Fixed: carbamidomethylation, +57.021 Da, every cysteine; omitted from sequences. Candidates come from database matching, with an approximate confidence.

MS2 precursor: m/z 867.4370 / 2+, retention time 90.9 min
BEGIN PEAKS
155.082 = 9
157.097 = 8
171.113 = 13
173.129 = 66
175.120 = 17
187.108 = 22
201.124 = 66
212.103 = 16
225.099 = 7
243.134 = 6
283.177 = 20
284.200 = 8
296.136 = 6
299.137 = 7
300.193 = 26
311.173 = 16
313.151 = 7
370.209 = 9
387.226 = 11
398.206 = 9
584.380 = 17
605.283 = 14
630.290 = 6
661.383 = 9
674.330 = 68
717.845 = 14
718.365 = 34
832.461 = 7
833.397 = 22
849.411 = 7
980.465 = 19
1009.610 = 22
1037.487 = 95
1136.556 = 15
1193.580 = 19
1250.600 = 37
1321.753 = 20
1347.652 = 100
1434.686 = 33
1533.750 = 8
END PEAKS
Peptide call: SIVSPGGVGFDINCGVR
Assignment confidence: 0.99
Theoretical neutral mass: 1732.8567 Da
Matched intensity: 81%
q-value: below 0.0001
Protein match: RNA-splicing ligase RtcB homolog (101739631, A0A8R2AGW5)
Precursor neutral mass: 1732.859 Da
Peak labels: 155.082 [PG internal] | 157.097 [GV internal] | 173.129 [a2] | 175.120 [y1] | 187.108 [VS internal] | 201.124 [b2] | 212.103 [PGG internal] | 299.137 [SPGG internal] | 300.193 [b3] | 311.173 [PGGV internal] | 387.226 [b4] | 605.283 [y5] | 674.330 [y13^2] | 717.845 [y14^2] | 718.365 [y6] | 833.397 [y7] | 980.465 [y8] | 1037.487 [y9] | 1136.556 [y10] | 1193.580 [y11] | 1250.600 [y12] | 1347.652 [y13] | 1434.686 [y14] | 1533.750 [y15]
Likely also present: VAIEPTNPSQLPQLVK [z=2] - 171.113 [b2] | 284.200 [b3] | 584.380 [y5] | 1009.610 [y9] | 1321.753 [y12]

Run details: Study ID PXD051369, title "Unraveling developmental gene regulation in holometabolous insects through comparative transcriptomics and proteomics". The sample originates from Bombyx mori. The sample: material: whole animal; time: pupa, day 3 post-pupation; stage: pupa. The enzyme used for digestion was trypsin. Data were collected with HCD fragmentation on Orbitrap Exploris 480.